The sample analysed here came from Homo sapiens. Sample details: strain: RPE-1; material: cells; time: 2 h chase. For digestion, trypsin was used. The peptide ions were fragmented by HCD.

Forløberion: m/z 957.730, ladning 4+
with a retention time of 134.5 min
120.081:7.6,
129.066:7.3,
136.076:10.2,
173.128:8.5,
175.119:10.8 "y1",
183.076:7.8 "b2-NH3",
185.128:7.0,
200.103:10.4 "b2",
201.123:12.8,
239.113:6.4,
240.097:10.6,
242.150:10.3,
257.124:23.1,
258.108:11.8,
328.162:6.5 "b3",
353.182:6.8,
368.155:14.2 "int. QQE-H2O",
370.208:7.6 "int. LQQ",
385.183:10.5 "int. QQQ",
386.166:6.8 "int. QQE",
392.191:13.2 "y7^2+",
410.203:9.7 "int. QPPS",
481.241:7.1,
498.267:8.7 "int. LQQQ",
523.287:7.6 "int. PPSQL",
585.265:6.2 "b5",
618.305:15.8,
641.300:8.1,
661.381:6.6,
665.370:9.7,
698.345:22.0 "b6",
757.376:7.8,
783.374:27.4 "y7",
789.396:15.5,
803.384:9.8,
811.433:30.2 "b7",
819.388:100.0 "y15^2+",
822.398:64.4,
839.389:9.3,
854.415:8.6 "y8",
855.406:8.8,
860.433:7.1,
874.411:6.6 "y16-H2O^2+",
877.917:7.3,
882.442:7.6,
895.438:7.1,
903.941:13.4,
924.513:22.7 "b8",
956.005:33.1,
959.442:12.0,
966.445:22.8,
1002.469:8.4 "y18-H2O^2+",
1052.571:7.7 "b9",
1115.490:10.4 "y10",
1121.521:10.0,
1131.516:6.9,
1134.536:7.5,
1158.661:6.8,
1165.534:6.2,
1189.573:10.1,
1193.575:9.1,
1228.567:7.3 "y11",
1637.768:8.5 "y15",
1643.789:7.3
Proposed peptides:
1) AQQEQLLLQKQ[+0.9840]LQQQQQQPPSQLC[+57.0215]TAPASSHER (confidence 0.10)
2) AQQEQLLLQKQLQ[+0.9840]QQQQQPPSQLC[+57.0215]TAPASSHER (confidence 0.10)
3) AQQEQLLLQKQLQQ[+0.9840]QQQQPPSQLC[+57.0215]TAPASSHER (confidence 0.10)
4) AQQEQLLLQKQLQQQ[+0.9840]QQQPPSQLC[+57.0215]TAPASSHER (confidence 0.10)
Positional isomers that this scan does not fully resolve.
Observed mass: 3826.891 Da